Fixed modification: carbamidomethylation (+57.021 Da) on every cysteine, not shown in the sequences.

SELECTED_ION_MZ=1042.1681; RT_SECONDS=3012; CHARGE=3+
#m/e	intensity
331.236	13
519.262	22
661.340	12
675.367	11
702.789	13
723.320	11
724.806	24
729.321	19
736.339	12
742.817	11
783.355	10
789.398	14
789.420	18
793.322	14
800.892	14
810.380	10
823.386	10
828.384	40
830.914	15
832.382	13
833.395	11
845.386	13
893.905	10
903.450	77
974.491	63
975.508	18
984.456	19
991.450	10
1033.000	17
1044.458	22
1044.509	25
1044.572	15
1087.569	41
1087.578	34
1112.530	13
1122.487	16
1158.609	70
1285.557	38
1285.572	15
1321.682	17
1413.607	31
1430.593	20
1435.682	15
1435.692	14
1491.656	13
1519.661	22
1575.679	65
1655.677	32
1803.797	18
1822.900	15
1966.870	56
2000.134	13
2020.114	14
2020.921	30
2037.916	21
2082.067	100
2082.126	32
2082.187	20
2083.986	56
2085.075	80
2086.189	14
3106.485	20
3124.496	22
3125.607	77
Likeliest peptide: GNGQEDKVYMYYAGLNYALANNSEQAIK (99%)
Modified residues: none; Intensity explained: 41%; Cleavages seen: 16 of 27; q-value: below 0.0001; Precursor neutral mass: 3123.482 Da; Order taken from the database: G1-K7, G14-L15, S23-Q25, A26-K28
Assignments:
| m/z | ion |
|---|---|
| 903.450 | y8 |
| 1158.609 | y11 |
| 974.491 | y9 |
| 1966.870 | b17 |
| 828.384 | b8 |
| 1285.557 | b11 |
| 1087.578 | y10 |
| 724.806 | b12++ |
| 1519.661 | b13 |
| 2037.916 | b18 |
| 1430.593 | b12-H2O |
| 729.321 | b7 |
| 789.420 | y7 |
| 1803.797 | b16 |
| 1321.682 | y12 |
| 1122.487 | b10 |
| 1822.900 | y17-NH3 |
| 1435.692 | y13 |
| 845.386 | b15++ |
| 1491.656 | a13 |
| 331.236 | y3 |
| 661.340 | y12++ |
| 675.367 | y6 |
| 893.905 | b16-NH3++ |
| 991.450 | b9 |
| 810.380 | b8-H2O |

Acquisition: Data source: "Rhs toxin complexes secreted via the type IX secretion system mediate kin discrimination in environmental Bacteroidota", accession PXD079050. Material from Chryseobacterium nematophagum was analysed. The sample: material: culture supernatant (secreted proteins); time: overnight culture; extract: TCA precipitation. Protease for the digest: trypsin. Measurements were performed with timsTOF HT as the instrument.